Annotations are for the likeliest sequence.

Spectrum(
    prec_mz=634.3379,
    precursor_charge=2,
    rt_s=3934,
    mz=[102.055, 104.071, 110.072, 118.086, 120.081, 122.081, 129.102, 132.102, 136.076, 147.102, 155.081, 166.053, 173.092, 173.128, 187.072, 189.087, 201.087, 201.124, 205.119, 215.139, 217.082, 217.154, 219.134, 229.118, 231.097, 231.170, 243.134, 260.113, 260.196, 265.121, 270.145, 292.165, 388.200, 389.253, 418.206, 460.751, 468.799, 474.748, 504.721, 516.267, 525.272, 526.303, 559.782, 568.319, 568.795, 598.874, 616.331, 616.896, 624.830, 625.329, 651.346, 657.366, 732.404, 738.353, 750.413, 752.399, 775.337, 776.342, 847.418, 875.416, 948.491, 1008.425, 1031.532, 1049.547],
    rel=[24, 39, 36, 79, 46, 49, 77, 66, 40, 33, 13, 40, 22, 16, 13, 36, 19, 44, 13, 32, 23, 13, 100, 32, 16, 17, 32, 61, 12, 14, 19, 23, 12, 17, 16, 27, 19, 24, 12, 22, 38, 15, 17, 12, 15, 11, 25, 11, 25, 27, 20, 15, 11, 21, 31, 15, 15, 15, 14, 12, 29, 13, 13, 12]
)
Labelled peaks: [(132.102, "y1 +L"), (219.134, "y2 +S"), (526.303, "y9^2+"), (217.082, "b2 +SE"), (738.353, "b6"), (418.206, "b7^2+ +P"), (948.491, "b8 +L"), (474.748, "b8^2+"), (1049.547, "b9 +T"), (525.272, "b9^2+"), (201.124, "y2-18"), (1031.532, "b9-18"), (516.267, "b9-18^2+"), (559.782, "b10-18^2+"), (189.087, "a2"), (625.329, "prec-18^2+"), (102.055, "immonium E"), (110.072, "immonium H")]
Top hit: SEHLRDPLTSL
Confidence: 99%
Elemental formula: C54H90N16O19 | Bond coverage: 6 of 10 | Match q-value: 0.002 | Taxon: Homo sapiens

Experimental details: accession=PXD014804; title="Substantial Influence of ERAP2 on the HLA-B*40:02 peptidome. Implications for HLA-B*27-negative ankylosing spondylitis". Sampled organism(s): Homo sapiens. Sample conditions: strain: HMy2.C1R transfected with HLA-B*40:02; material: B lymphoblastoid cells; extract: HLA class I-bound peptides (W6/32 immunoaffinity, acid elution). Digestion protocol: none (no protease). MS instrument: Q Exactive | fragmentation: HCD.